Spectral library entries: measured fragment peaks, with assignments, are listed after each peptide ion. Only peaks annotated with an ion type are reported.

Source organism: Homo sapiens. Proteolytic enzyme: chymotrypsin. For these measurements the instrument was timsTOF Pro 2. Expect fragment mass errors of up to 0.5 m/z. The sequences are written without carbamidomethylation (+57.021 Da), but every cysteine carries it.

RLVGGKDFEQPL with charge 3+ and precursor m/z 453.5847
229.19=157 y2
369.29=515 b3
426.32=58 b4
437.28=231 b8(2+)
483.33=239 b5
492.80=238 b9-H2O(2+)
501.80=648 b9(2+)
556.82=322 b10-H2O(2+)
565.82=999 b10(2+)
611.42=74 b6
615.35=146 y5-H2O
633.32=69 y5
726.44=212 b7
873.50=106 b8
P(correct): 99%